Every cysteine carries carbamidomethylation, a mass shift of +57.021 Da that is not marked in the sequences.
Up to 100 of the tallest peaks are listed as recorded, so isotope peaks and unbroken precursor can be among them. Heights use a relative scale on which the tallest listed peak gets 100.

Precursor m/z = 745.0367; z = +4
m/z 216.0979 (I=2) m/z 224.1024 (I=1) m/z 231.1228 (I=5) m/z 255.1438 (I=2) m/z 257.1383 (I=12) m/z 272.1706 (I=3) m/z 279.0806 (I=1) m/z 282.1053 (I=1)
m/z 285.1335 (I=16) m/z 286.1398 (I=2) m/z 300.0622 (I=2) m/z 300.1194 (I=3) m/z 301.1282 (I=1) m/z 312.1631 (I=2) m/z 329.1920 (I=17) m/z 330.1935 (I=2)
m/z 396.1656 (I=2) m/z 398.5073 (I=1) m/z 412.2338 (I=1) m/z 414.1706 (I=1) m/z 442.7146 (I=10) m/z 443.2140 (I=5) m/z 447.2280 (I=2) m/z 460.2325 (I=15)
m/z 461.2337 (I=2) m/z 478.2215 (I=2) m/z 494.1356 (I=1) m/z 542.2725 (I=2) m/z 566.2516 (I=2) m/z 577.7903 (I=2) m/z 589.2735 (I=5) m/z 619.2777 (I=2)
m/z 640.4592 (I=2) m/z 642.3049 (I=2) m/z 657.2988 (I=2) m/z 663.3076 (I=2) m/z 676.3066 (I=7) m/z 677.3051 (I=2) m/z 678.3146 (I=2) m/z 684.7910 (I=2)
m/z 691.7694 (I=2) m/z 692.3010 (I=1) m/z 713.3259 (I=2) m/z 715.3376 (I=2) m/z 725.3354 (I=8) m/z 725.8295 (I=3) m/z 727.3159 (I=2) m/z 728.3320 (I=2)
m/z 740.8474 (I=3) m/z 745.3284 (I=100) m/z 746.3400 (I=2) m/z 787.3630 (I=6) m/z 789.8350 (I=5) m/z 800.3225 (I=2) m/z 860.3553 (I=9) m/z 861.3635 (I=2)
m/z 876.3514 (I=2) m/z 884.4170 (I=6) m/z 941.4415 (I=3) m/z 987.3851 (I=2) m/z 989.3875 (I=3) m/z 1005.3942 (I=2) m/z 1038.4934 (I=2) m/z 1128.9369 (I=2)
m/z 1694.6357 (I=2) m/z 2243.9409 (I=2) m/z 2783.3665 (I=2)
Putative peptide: no reliable match

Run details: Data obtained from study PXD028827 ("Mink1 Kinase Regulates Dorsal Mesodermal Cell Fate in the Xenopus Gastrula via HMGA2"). Species: Xenopus tropicalis. Sample conditions: material: whole embryo lysate, soluble fraction; genotype: wild type; treatment: uninjected control; time: stage 10. The spectra were recorded on LTQ Orbitrap Elite.